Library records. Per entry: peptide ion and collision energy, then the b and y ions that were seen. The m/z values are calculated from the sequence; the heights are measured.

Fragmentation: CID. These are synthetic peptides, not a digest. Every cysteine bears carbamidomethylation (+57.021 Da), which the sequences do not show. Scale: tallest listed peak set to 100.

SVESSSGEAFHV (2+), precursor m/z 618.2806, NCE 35
[
[187.108,16] "b2"
[255.145,21] "y2"
[316.150,20] "b3"
[330.161,1] "y6++"
[402.214,27] "y3"
[403.182,20] "b4"
[417.193,3] "y8++"
[460.709,2] "y9++"
[473.251,82] "y4"
[490.214,11] "b5"
[525.230,100] "y10++"
[559.741,99] "b11++"
[574.765,5] "y11++"
[577.246,17] "b6"
[602.293,17] "y5"
[634.268,3] "b7"
[659.315,84] "y6"
[746.347,91] "y7"
[763.310,23] "b8"
[833.379,56] "y8"
[834.348,34] "b9"
[920.411,86] "y9"
[981.416,21] "b10"
[1049.453,90] "y10"
[1118.475,2] "b11"
[1148.522,1] "y11"
]

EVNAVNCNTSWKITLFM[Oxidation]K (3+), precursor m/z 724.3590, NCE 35
[
[221.112,1] "y3++"
[229.118,1] "b2"
[294.148,1] "y2"
[328.178,1] "y5++"
[343.161,1] "b3"
[414.198,3] "b4"
[441.217,1] "y3"
[448.767,1] "y7++"
[513.267,3] "b5"
[541.807,2] "y8++"
[554.301,2] "y4"
[585.323,4] "y9++"
[627.310,2] "b6"
[635.847,2] "y10++"
[655.348,3] "y5"
[692.868,6] "y11++"
[758.864,1] "b13++"
[768.432,1] "y6"
[772.884,10] "y12++"
[809.388,1] "b14++"
[829.905,100] "y13++"
[865.930,1] "b15++"
[879.439,42] "y14++"
[896.527,1] "y7"
[914.958,16] "y15++"
[971.979,29] "y16++"
[1002.431,1] "b9"
[1012.982,1] "b17++"
[1021.514,1] "y17++"
[1082.607,1] "y8"
[1089.463,1] "b10"
[1169.639,1] "y9"
[1270.686,1] "y10"
[1384.729,1] "y11"
[1403.637,1] "b12"
]

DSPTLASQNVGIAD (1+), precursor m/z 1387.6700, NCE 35
[
[401.167,1] "b4"
[474.256,1] "y5"
[514.251,1] "b5"
[585.288,3] "b6"
[588.299,2] "y6"
[672.320,1] "b7"
[716.357,4] "y7"
[800.378,8] "b8"
[803.389,7] "y8"
[874.427,15] "y9"
[914.421,11] "b9"
[987.511,8] "y10"
[1013.490,65] "b10"
[1070.511,10] "b11"
[1088.558,1] "y11"
[1183.595,100] "b12"
[1185.611,52] "y12"
[1254.632,62] "b13"
[1272.643,5] "y13"
]

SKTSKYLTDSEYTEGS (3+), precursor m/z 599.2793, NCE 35
[
[202.611,1] "b4++"
[216.134,2] "b2"
[292.114,2] "y3"
[317.182,1] "b3"
[348.190,1] "b6++"
[393.162,2] "y4"
[404.214,1] "b4"
[404.732,3] "b7++"
[455.256,2] "b8++"
[512.769,6] "b9++"
[532.309,3] "b5"
[556.225,3] "y5"
[556.285,3] "b10++"
[620.806,6] "b11++"
[685.268,1] "y6"
[695.372,1] "b6"
[702.338,16] "b12++"
[740.328,1] "y13++"
[752.862,28] "b13++"
[790.852,2] "y14++"
[808.456,12] "b7"
[817.383,100] "b14++"
[845.894,43] "b15++"
[854.899,1] "y15++"
[887.326,1] "y8"
[909.504,1] "b8"
[988.374,1] "y9"
[1024.531,1] "b9"
[1101.458,1] "y10"
]

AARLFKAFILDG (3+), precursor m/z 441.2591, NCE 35
[
[143.081,1] "b2"
[191.066,20] "y2"
[280.171,1] "b5++"
[299.183,1] "b3"
[304.150,3] "y3"
[344.219,3] "b6++"
[379.737,2] "b7++"
[382.221,1] "y7++"
[412.267,1] "b4"
[453.271,6] "b8++"
[455.755,1] "y8++"
[509.813,39] "b9++"
[559.335,5] "b5"
[564.303,1] "y5"
[566.355,100] "b10++"
[590.348,1] "y10++"
[623.869,68] "b11++"
[625.866,1] "y11++"
[635.340,1] "y6"
[687.430,1] "b6"
[758.467,1] "b7"
[763.435,1] "y7"
[905.536,1] "b8"
[910.503,1] "y8"
[1018.620,1] "b9"
]

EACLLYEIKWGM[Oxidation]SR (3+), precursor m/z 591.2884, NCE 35
[
[175.119,1] "y1"
[201.087,1] "b2"
[205.097,1] "y3++"
[233.608,1] "y4++"
[262.151,1] "y2"
[326.647,6] "y5++"
[361.118,3] "b3"
[390.695,20] "y6++"
[409.186,2] "y3"
[447.237,25] "y7++"
[466.208,22] "y4"
[474.202,1] "b4"
[511.758,45] "y8++"
[560.789,2] "b9++"
[649.832,100] "y10++"
[652.287,72] "y5"
[706.374,69] "y11++"
[750.349,1] "b6"
[755.857,14] "b12++"
[780.382,9] "y6"
[786.389,27] "y12++"
[799.373,1] "b13++"
[821.908,5] "y13++"
[879.392,1] "b7"
[893.466,3] "y7"
[992.476,1] "b8"
[1022.509,1] "y8"
[1120.571,1] "b9"
]

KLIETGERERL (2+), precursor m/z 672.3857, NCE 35
[
[242.186,2] "b2"
[288.203,12] "y2"
[293.184,1] "b5++"
[355.270,4] "b3"
[380.209,1] "y6++"
[386.216,1] "b7++"
[417.246,6] "y3"
[430.733,13] "y7++"
[464.267,1] "b8++"
[484.313,10] "b4"
[495.254,7] "y8++"
[551.796,19] "y9++"
[573.347,22] "y4"
[585.361,14] "b5"
[606.838,100] "b10++"
[608.338,27] "y10++"
[642.382,14] "b6"
[702.389,1] "y5"
[759.411,3] "y6"
[771.425,17] "b7"
[860.458,21] "y7"
[927.526,8] "b8"
[989.501,3] "y8"
[1056.568,24] "b9"
[1102.585,3] "y9"
[1212.670,1] "b10"
[1215.669,1] "y10"
]

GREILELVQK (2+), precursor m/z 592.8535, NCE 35
[
[214.130,2] "b2"
[275.171,12] "y2"
[285.174,1] "b5++"
[308.687,1] "y5++"
[343.172,3] "b3"
[349.695,1] "b6++"
[365.229,1] "y6++"
[374.240,9] "y3"
[406.237,9] "b7++"
[455.771,4] "b8++"
[456.257,6] "b4"
[487.324,28] "y4"
[519.801,2] "b9++"
[564.343,2] "y9++"
[569.341,11] "b5"
[616.366,6] "y5"
[698.383,52] "b6"
[729.451,6] "y6"
[811.467,55] "b7"
[842.535,4] "y7"
[910.536,100] "b8"
[971.577,6] "y8"
[1038.594,47] "b9"
]